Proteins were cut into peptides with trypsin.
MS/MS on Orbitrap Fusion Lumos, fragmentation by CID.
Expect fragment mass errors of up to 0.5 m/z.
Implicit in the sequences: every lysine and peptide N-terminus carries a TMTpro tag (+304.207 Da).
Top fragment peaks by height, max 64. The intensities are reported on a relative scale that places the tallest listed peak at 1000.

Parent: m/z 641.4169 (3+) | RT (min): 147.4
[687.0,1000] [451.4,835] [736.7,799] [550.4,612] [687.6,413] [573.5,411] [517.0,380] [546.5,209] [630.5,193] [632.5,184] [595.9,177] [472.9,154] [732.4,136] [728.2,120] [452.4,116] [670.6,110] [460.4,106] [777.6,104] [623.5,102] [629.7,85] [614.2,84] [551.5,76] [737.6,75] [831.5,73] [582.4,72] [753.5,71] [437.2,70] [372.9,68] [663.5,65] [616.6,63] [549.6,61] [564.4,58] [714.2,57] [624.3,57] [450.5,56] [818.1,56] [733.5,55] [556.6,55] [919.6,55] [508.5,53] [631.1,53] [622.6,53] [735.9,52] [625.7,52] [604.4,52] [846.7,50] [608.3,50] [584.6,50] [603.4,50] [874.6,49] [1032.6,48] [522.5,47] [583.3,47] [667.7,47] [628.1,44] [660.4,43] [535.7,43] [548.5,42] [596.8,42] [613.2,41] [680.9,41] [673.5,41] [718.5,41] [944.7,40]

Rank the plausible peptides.
FGSPIIILNLVK, 0.99

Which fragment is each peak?
451.4: y1
460.4: b6(2+)
517.0: b7(2+)
550.4: y2
551.5: y2 M+1
573.5: b8(2+)
630.5: b9(2+)
663.5: y3
687.0: b10(2+)
736.7: b11(2+)
777.6: y4
919.6: b6
1032.6: b7

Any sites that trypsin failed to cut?
No site was missed.

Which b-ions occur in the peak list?
b6, b7, b8, b9, b10 and b11.